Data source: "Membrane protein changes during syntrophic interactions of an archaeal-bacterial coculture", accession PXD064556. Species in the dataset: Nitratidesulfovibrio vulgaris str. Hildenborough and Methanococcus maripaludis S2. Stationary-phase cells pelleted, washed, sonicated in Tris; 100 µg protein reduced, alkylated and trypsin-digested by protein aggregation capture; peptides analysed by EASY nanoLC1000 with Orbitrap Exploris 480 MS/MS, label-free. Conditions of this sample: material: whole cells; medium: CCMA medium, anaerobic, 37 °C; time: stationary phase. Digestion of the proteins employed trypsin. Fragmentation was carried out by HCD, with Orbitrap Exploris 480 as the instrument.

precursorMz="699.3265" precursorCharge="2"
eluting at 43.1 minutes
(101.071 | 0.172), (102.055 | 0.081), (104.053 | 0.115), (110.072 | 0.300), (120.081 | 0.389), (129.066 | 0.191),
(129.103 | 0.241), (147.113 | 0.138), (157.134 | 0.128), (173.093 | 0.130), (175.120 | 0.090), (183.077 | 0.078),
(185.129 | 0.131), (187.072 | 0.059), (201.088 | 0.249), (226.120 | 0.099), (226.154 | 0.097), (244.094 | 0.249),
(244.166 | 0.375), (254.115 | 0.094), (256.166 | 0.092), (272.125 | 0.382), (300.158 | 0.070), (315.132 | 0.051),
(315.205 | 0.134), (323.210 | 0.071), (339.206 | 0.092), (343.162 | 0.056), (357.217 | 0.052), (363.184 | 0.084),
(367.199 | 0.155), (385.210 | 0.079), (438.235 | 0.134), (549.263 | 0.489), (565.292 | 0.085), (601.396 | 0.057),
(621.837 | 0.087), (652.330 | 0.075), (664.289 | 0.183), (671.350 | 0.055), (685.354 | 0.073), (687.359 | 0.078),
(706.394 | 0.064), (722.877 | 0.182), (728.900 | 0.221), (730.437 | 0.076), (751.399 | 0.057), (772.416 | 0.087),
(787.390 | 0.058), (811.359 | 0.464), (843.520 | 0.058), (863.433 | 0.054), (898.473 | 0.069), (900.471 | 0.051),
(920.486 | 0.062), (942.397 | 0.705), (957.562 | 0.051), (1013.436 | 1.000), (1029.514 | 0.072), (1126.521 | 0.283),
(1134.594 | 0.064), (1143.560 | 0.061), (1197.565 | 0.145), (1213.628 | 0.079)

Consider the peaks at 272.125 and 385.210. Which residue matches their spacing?
The interval measures 113.085 and matches leucine or isoleucine (L/I), residue mass 113.084.

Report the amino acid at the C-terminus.
The residue is arginine (R).

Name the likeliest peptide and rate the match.
  EAALAMFDWGMR: confident, 99%

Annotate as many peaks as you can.
1013.436 = y8, 942.397 = y7, 549.263 = y4, 811.359 = y6, 120.081 = F immonium, 272.125 = b3, 1126.521 = y9, 201.088 = b2, 664.289 = y5, 367.199 = b4-H2O, 1197.565 = y10, 438.235 = b5-H2O, 185.129 = internal AL, 173.093 = a2, 157.134 = internal AL-CO, 104.053 = M immonium, 254.115 = b3-H2O, 256.166 = internal AAL, 175.120 = y1, 363.184 = y3, 102.055 = a1, 385.210 = b4, 183.077 = b2-H2O, 357.217 = a4
Looks chimeric with: AGDALLFAHGFNIHFGQIEPPKDVDVFMIAPK (5+), giving 129.066 = b2, 147.113 = y1, 244.094 = b3, 244.166 = y2, 315.132 = b4, 315.205 = y3, 706.394 = y6, 1134.594 = y10